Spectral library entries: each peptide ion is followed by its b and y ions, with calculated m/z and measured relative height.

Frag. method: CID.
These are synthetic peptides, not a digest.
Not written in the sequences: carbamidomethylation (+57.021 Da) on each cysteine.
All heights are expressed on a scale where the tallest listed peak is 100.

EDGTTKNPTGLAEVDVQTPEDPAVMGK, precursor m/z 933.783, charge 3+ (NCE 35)
(335.175 | 16) "y3+"
(373.669 | 1) "b7++"
(403.146 | 2) "b4+"
(422.196 | 1) "b8++"
(423.705 | 1) "y8++"
(434.243 | 3) "y4+"
(472.231 | 7) "y9++"
(472.720 | 3) "b9++"
(501.230 | 3) "b10++"
(504.194 | 2) "b5+"
(505.280 | 1) "y5+"
(522.755 | 3) "y10++"
(557.772 | 2) "b11++"
(586.784 | 7) "y11++"
(593.291 | 7) "b12++"
(602.333 | 46) "y6+"
(632.289 | 9) "b6+"
(636.319 | 3) "y12++"
(657.812 | 15) "b13++"
(693.832 | 4) "y13++"
(707.346 | 18) "b14++"
(717.360 | 16) "y7+"
(743.366 | 9) "y14++"
(746.332 | 10) "b7+"
(764.860 | 51) "b15++"
(807.888 | 5) "y15++"
(814.394 | 49) "b16++"
(843.384 | 13) "b8+"
(846.403 | 20) "y8+"
(878.423 | 62) "b17++"
(899.948 | 12) "y17++"
(943.455 | 100) "y9+"
(944.432 | 51) "b9+"
(977.474 | 4) "b19++"
(978.983 | 23) "y19++"
(1001.453 | 7) "b10+"
(1027.509 | 13) "y20++"
(1041.995 | 12) "b20++"
(1044.503 | 70) "y10+"
(1084.531 | 25) "y21++"
(1099.508 | 37) "b21++"
(1114.537 | 16) "b11+"
(1148.035 | 9) "b22++"
(1148.578 | 5) "y22++"
(1172.562 | 46) "y11+"
(1183.553 | 13) "b23++"
(1185.575 | 13) "b12+"
(1199.102 | 4) "y23++"
(1233.088 | 53) "b24++"
(1249.626 | 3) "y24++"
(1271.630 | 13) "y12+"
(1278.136 | 4) "y25++"
(1298.608 | 33) "b25++"
(1314.617 | 10) "b13+"
(1327.119 | 3) "b26++"
(1335.650 | 3) "y26++"
(1386.657 | 16) "y13+"
(1413.686 | 9) "b14+"
(1485.725 | 2) "y14+"
(1528.713 | 8) "b15+"
(1614.768 | 1) "y15+"
(1627.781 | 10) "b16+"
(1755.840 | 2) "b17+"
(1856.887 | 2) "b18+"

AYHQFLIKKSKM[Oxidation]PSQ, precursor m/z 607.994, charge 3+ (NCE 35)
(235.108 | 4) "b2+"
(331.161 | 12) "y3+"
(372.167 | 16) "b3+"
(411.213 | 20) "y7++"
(475.260 | 16) "y8++"
(478.197 | 8) "y4+"
(500.225 | 12) "b4+"
(501.282 | 8) "b8++"
(531.802 | 12) "y9++"
(565.329 | 56) "b9++"
(588.344 | 12) "y10++"
(647.294 | 4) "b5+"
(661.879 | 20) "y11++"
(672.893 | 20) "b11++"
(693.324 | 36) "y6+"
(725.908 | 64) "y12++"
(746.411 | 20) "b12++"
(760.378 | 16) "b6+"
(794.937 | 100) "b13++"
(821.419 | 24) "y7+"
(838.453 | 68) "b14++"
(873.462 | 28) "b7+"
(875.969 | 4) "y14++"
(949.514 | 8) "y8+"
(1001.557 | 8) "b8+"

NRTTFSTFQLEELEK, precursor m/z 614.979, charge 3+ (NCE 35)
(271.151 | 3) "b2+"
(276.155 | 12) "y2+"
(354.177 | 1) "b6++"
(372.199 | 3) "b3+"
(380.708 | 4) "y6++"
(389.239 | 7) "y3+"
(404.701 | 3) "b7++"
(444.737 | 13) "y7++"
(473.247 | 3) "b4+"
(478.235 | 28) "b8++"
(518.282 | 46) "y4+"
(542.265 | 32) "b9++"
(568.795 | 7) "y9++"
(598.807 | 45) "b10++"
(620.315 | 6) "b5+"
(647.325 | 62) "y5+"
(663.328 | 25) "b11++"
(685.846 | 3) "y11++"
(707.347 | 10) "b6+"
(727.849 | 10) "b12++"
(736.369 | 1) "y12++"
(760.409 | 59) "y6+"
(784.391 | 26) "b13++"
(786.893 | 3) "y13++"
(808.395 | 28) "b7+"
(848.912 | 100) "b14++"
(888.467 | 43) "y7+"
(955.463 | 12) "b8+"
(1035.536 | 7) "y8+"
(1083.522 | 6) "b9+"